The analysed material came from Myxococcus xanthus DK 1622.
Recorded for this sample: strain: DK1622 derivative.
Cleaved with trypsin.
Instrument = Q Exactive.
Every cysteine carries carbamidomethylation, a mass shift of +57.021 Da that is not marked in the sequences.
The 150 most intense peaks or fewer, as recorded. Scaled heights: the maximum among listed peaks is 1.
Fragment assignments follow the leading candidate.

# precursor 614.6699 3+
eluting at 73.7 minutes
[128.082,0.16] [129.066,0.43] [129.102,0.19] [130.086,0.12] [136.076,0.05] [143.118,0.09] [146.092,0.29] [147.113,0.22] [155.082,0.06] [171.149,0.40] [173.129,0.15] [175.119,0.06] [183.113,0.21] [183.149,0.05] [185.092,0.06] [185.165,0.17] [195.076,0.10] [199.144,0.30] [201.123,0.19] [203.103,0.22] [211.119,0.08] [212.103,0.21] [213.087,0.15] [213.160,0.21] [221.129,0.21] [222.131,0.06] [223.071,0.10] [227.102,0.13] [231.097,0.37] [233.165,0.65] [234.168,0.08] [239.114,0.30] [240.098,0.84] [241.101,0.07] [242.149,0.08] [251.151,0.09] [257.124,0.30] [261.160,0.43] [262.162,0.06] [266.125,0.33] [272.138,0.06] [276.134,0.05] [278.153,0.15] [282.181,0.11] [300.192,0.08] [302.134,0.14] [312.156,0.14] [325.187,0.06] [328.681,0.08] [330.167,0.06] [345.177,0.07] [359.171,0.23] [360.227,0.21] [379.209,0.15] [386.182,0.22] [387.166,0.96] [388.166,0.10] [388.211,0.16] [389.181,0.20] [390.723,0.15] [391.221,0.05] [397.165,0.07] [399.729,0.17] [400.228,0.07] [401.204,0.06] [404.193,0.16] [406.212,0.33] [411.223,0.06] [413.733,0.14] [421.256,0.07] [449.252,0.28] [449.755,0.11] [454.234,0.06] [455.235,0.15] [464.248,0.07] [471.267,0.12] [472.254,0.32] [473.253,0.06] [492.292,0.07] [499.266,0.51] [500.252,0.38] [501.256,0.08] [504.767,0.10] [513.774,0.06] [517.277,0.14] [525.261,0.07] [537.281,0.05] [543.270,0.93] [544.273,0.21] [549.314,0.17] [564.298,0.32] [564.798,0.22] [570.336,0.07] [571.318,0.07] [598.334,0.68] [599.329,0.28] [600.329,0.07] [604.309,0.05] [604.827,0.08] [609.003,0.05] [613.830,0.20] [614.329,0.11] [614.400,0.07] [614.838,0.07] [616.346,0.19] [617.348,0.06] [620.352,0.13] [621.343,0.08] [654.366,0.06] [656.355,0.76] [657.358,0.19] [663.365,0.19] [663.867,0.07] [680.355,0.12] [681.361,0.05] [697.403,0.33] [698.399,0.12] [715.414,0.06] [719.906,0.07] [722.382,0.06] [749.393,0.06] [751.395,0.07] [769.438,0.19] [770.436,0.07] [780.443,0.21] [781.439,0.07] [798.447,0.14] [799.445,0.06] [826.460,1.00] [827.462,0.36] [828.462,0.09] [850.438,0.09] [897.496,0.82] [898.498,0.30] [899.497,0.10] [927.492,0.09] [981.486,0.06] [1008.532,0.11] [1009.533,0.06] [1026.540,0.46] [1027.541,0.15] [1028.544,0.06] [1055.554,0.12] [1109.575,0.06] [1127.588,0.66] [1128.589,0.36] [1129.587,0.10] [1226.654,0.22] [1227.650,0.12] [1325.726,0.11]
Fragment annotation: 147.113 y1 +K, 278.153 y2 +M, 406.212 y3 +Q, 543.270 y4 +H, 272.138 y4^2+, 656.355 y5 +I, 328.681 y5^2+, 769.438 y6 +I, 826.460 y7 +G, 413.733 y7^2+, 897.496 y8 +A, 449.252 y8^2+, 1026.540 y9 +E, 513.774 y9^2+, 1127.588 y10 +T, 564.298 y10^2+, 1226.654 y11 +V, 1325.726 y12 +V, 663.365 y12^2+, 719.906 y13^2+ +I, 257.124 b2 +QQ, 404.193 b3 +F, 517.277 b4 +I, 616.346 b5 +V, 715.414 b6 +V, 129.102 y1-H2O, 130.086 y1-NH3, 389.181 y3-NH3, 525.261 y4-H2O, 1008.532 y9-H2O, 504.767 y9-H2O^2+, 1109.575 y10-H2O, 604.827 y11-H2O^2+, 654.366 y12-H2O^2+, 239.114 b2-H2O, 240.098 b2-NH3, 386.182 b3-H2O, 387.166 b3-NH3, 499.266 b4-H2O, 500.252 b4-NH3, 598.334 b5-H2O, 697.403 b6-H2O, 798.447 b7-H2O, 927.492 b8-H2O, 1055.554 b10-H2O, 129.066 internal AG, 171.149 internal VV-CO, 173.129 internal VT-CO, 183.113 internal VT-H2O, 185.165 internal IV-CO, 199.144 internal VV, 201.123 internal VT, 203.103 internal TE-CO, 213.087 internal TE-H2O, 213.160 internal IV, 231.097 internal TE, 233.165 internal FI-CO, 242.149 internal AGI, 251.151 internal IH, 261.160 internal FI, 266.125 internal HQ, 276.134 internal QF, 282.181 internal VVT-H2O, 300.192 internal VVT, 302.134 internal TEA, 312.156 internal VTE-H2O, 330.167 internal VTE, 360.227 internal FIV, 379.209 internal IHQ, 397.165 internal HQM, 401.204 internal VTEA, 421.256 internal GIIH, 492.292 internal IIHQ, 234.168 internal FI-CO iso1, 241.101 b2-NH3 iso1, 262.162 internal FI iso1, 388.166 b3-NH3 iso1, 449.755 y8^2+ iso1, 501.256 b4-NH3 iso1, 544.273 y4 iso1, 564.798 y10^2+ iso1, 617.348 b5 iso1, 657.358 y5 iso1, 663.867 y12^2+ iso1, 770.436 y6 iso1, 799.445 b7-H2O iso1, 827.462 y7 iso1, 828.462 y7 iso2, 898.498 y8 iso1, 899.497 y8 iso2, 1009.533 y9-H2O iso1, 1027.541 y9 iso1, 1028.544 y9 iso2, 1128.589 y10 iso1, 1129.587 y10 iso2, 1227.650 y11 iso1
Rank 1: QQFIVVTEAGIIHQMK
Certainty: very high, 99%
Mods: none; Calculated monoisotopic mass: 1840.9869 Da; Error: +0.5 ppm; Bond coverage: 14 of 15; Source protein: Quinolinate synthase (nadA, Q1D951); Location: 229-244; Taxon: Myxococcus xanthus; Precursor neutral mass: 1840.988 Da; Residues whose order the peaks leave open: none